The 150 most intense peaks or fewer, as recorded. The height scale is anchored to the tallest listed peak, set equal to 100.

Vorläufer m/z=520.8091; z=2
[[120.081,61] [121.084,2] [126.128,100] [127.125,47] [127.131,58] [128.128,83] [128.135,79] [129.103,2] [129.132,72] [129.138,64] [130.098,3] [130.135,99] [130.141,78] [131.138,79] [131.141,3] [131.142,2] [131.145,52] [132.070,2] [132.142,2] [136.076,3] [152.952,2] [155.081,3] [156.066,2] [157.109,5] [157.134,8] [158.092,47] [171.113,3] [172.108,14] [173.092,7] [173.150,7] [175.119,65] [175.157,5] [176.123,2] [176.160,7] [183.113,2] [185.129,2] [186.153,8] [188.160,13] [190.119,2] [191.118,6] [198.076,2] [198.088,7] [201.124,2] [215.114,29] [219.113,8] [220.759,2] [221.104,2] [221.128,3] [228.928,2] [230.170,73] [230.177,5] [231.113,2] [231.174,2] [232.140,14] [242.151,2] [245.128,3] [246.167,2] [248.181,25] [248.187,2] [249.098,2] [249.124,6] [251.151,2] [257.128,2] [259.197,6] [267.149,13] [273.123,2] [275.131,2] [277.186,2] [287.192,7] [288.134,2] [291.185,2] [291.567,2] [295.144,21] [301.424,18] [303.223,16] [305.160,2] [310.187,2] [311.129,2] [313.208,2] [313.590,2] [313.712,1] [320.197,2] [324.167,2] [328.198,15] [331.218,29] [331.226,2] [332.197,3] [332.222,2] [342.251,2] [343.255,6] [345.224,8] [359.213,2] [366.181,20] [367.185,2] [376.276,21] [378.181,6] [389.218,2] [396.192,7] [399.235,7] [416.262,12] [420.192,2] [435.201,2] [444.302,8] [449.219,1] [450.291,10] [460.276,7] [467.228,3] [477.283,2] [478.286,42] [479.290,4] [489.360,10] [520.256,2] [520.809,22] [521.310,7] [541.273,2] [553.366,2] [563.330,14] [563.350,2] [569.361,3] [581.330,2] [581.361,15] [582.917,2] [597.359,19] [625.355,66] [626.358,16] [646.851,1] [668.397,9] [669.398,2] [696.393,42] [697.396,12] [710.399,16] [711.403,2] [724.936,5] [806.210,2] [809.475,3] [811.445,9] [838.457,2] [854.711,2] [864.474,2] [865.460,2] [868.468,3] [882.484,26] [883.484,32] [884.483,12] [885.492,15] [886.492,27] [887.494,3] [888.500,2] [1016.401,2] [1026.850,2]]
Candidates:
1. (tmt)-TFFALGR (99%)
Modifications: a TMT 6/10/11-plex tag on the N-terminus
Formula: C47[13C]4H78N11[15N]O11
Precursor error: +1.8 ppm
Share of listed intensity explained: 78%
Backbone bonds with an ion: 6 of 6
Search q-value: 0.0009
Protein: Rho GTPase-activating protein 33 (Arhgap33, Q80YF9)
Position in protein: 617-623
Protein's organism: Mus musculus
Peak assignments:
Imm-F 120.081
Imm-F+i 121.084
reporter ion 126.128
reporter ion 127.125
reporter ion 127.131
reporter ion 128.128
reporter ion 128.135
reporter ion 129.132
reporter ion 129.138
reporter ion 130.135
reporter ion 130.141
reporter ion 131.138
reporter ion 131.141
reporter ion 131.142
reporter ion 131.145
y1-H2O 157.109
AL-CO internal 157.134
y1-NH3 158.092
LG internal 171.113
y1 175.119
y1+i 176.123
AL internal 185.129
FA-CO internal 191.118
y2-NH3 215.114
FA internal 219.113
intact tag 230.170
intact tag+i 231.174
y2 232.140
ALG internal 242.151
FF-CO internal 267.149
FF internal 295.144
a1 303.223
y3-NH3 328.198
b1 331.218
FAL internal 332.197
b1+i 332.222
y3 345.224
FFA internal 366.181
FFA internal+i 367.185
FALG internal 389.218
y4-NH3 399.235
y4 416.262
a2 450.291
b2-H2O 460.276
b2 478.286
b2+i 479.290
precursor^2 520.809
precursor^2+i 521.310
y5 563.330
a3 597.359
b3 625.355
b3+i 626.358
a4 668.397
a4+i 669.398
b4 696.393
b4+i 697.396
y6 710.399
y6+i 711.403
b5 809.475

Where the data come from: Taxon: Mus musculus. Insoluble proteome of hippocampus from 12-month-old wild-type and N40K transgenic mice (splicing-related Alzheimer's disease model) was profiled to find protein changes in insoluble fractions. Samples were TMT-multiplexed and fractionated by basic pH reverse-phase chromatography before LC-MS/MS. Sample conditions: run type: fraction series; material: hippocampus; time: 12 months of age; extract: RIPA-insoluble fraction (8 M urea, 2% SDS); tmt mix: wild type and N40K transgenic; fraction: 36. Proteins were digested with trypsin. For these measurements the instrument was Q Exactive HF and fragmentation was done by HCD.